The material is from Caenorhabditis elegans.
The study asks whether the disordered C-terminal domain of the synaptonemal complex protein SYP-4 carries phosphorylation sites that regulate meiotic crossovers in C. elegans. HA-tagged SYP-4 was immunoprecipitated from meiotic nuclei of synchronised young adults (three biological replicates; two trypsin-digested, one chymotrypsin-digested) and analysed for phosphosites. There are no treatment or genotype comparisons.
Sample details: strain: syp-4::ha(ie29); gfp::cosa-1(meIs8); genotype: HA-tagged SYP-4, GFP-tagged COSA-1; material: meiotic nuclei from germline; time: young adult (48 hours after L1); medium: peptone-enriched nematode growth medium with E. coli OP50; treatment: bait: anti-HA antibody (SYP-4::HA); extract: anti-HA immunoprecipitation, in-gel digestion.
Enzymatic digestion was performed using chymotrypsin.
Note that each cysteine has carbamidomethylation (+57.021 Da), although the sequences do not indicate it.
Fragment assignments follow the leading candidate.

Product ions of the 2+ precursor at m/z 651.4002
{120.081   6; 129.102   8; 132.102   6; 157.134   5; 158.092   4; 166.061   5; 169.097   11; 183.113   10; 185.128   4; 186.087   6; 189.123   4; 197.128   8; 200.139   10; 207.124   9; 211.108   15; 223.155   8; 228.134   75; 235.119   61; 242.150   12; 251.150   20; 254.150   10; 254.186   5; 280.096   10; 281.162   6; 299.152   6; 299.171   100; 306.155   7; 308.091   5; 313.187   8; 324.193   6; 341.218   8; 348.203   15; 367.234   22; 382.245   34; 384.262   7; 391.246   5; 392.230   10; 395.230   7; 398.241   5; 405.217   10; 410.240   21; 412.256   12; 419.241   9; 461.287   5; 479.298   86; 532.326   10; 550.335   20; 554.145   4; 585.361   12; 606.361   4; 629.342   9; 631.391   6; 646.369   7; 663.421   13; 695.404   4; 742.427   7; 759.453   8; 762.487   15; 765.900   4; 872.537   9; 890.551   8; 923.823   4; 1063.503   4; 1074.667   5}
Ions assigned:
mz,ion
132.102,y1
382.245,y3
479.298,y4
550.335,y5
663.421,y6
762.487,y7
890.551,y8
1074.667,y10
228.134,b2
299.171,b3
412.256,b4
461.287,y4-H2O
211.108,b2-NH3
281.162,b3-H2O
395.230,b4-NH3
200.139,a2
384.262,a4
157.134,int AI-CO
158.092,int NA-CO
169.097,int AP
185.128,int AI
186.087,int NA
207.124,int PH-CO
223.155,int HL-CO
235.119,int PH
242.150,int IQ
251.150,int HL
306.155,int APH
313.187,int AIQ
341.218,int IQV
348.203,int PHL
419.241,int LAPH
Proposed peptide: LNAIQVLAPHLL (very high, 99%)
Mods: none | Elemental formula: C61H104N16O15 | Calculated mass: 1300.7867 Da | Precursor error: -0.7 ppm | Share of listed intensity explained: 71% | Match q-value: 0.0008 | Organism: Caenorhabditis elegans